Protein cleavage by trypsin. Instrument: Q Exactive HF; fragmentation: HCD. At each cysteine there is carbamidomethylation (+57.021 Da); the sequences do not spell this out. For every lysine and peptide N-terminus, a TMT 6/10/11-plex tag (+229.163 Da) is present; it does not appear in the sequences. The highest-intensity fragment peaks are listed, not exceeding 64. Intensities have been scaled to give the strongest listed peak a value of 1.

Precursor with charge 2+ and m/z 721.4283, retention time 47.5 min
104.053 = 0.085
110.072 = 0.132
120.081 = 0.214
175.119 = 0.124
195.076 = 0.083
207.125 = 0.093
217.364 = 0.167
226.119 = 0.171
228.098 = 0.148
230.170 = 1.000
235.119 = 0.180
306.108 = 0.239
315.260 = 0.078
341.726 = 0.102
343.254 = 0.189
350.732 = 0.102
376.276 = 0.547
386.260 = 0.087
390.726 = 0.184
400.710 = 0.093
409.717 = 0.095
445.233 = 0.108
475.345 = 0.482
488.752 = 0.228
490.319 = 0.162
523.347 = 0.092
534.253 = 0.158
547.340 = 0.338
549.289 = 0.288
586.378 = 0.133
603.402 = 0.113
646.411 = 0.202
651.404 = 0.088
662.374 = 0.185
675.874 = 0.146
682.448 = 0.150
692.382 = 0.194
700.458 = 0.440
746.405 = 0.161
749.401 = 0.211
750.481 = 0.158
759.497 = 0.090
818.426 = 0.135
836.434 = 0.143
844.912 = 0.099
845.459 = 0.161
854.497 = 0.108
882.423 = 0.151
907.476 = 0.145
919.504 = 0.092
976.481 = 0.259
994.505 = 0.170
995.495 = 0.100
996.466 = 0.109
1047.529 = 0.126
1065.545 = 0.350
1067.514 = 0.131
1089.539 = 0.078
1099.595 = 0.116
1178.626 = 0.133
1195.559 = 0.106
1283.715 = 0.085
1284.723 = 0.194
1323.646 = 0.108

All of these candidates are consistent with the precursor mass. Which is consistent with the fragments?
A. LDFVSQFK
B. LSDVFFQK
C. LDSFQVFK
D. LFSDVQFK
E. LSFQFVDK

Choose D, LFSDVQFK.

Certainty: confident
Peak annotations: immonium F at 120.081, cleaved tag at 230.170, a1 at 315.260, b1 at 343.254, y1 at 376.276, b2 at 490.319, y2 at 523.347, y3 at 651.404, b4 at 692.382, y4 at 750.481, b6 at 919.504, y7 at 1099.595